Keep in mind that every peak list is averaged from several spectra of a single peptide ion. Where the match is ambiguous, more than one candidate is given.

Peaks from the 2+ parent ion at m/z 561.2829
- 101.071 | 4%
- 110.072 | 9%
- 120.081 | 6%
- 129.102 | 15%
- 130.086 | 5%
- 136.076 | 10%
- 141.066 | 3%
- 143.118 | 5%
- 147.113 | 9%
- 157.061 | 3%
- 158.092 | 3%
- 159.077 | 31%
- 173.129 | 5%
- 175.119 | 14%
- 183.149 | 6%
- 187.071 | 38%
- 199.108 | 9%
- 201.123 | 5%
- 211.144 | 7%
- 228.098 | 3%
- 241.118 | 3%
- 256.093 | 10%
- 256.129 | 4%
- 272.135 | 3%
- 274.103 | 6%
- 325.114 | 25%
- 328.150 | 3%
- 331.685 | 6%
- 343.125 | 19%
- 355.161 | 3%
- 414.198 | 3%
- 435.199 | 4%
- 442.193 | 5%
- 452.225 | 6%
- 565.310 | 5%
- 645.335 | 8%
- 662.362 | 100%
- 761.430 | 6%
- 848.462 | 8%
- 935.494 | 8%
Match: DASSVPLYNR
Chance of being right: 99%
Mods: none | Molecular formula: C48H76N14O17 | Protein: Dipeptide-binding protein (dppA, P23847) | Species: Escherichia coli
Peak annotations: imm. Y (136.08) | y1-NH3 (158.09) | a2 (159.08) | y1 (175.12) | int. PL-CO (183.15) | b2 (187.07) | int. PL (211.14) | b3-H2O (256.09) | y2-NH3 (272.14) | b3 (274.10) | y5^2+ (331.69) | b4-H2O (343.13) | y3-NH3 (435.20) | b5-H2O (442.19) | y3 (452.23) | y4 (565.31) | y5-NH3 (645.34) | y5 (662.36) | y6 (761.43) | y7 (848.46) | y8 (935.49)

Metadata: The sample originates from Escherichia coli. Fragmentation method: HCD.